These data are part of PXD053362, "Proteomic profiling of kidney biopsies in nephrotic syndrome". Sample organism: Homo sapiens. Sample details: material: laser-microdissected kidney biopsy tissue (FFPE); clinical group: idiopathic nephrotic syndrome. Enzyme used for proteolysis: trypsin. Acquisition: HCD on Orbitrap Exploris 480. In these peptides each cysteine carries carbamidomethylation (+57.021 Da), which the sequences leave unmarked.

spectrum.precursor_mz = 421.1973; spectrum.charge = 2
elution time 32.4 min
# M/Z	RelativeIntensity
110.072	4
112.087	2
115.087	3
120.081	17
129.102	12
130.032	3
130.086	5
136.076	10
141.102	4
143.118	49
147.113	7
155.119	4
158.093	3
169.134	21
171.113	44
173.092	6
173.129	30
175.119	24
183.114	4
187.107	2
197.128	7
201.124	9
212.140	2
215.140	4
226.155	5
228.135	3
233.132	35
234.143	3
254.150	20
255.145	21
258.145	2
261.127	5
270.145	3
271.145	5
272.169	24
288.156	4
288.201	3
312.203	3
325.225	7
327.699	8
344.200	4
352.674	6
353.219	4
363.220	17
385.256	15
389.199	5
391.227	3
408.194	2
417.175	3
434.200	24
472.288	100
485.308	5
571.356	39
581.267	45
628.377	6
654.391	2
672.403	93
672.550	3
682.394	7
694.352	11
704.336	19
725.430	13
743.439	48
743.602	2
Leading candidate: M[Oxidation]LFGSDR, high
Mods: oxidation on M1
Elemental formula: C35H56N10O12S
Monoisotopic mass: 840.3800 Da
Precursor error: +0.1 ppm
Explained intensity: 21%
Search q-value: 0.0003
Taxon: Homo sapiens
Cleavage: one end was not made by the enzyme
Annotated peaks: Imm-R-NH3 at 112.087, Imm-F at 120.081, y1-NH3 at 158.093, y1 at 175.119, b2-CH4SO at 197.128, a2 at 233.132, b2 at 261.127, b3-CH4SO at 344.200, prec-CH4SO(2+) at 389.199, b3 at 408.194, y4-NH3 at 417.175, y4 at 434.200, y5 at 581.267, y6 at 694.352